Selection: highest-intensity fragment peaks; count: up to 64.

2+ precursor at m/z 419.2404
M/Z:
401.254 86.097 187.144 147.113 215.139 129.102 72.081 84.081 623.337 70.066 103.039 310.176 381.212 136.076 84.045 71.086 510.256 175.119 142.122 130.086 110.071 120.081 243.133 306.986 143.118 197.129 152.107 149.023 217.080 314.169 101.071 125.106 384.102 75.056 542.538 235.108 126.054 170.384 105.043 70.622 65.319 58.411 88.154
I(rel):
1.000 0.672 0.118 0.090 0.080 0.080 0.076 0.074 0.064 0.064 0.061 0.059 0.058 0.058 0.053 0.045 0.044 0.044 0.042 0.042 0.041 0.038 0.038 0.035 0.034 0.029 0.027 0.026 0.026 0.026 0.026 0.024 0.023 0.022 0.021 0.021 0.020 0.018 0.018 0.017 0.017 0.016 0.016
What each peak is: {"y1 +K": 147.113, "y2 +Y": 310.176, "y3 +A": 381.212, "y4 +E": 510.256, "y5 +I": 623.337, "b2 +LT": 215.139, "y1-H2O": 129.102, "y1-NH3": 130.086, "b2-H2O": 197.129, "a2": 187.144, "internal-IEA": 314.169, "imm E-H2O": 84.045, "imm K-NH3": 84.081, "imm L/I": 86.097, "imm Y": 136.076}
Candidate sequences:
  LTIEAYK, confident
Modifications: none
Error: +2.2 ppm
Backbone bonds with an ion: 5 of 6
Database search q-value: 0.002
Protein: Dystonin (Dst, A0A8I5ZQD4)
Residues whose order the peaks leave open: L1-T2

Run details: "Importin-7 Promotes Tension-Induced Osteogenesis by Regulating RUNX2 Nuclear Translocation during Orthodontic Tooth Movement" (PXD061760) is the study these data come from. The sample was taken from Rattus norvegicus. Sample details: material: bone marrow mesenchymal stem cells (lysate); pull-down: IgG control; extract: immunoprecipitate. Proteolytic enzyme: trypsin. Measured on Q Exactive. Fragment peaks have been charge-reduced to 1+ wherever their charge could be determined.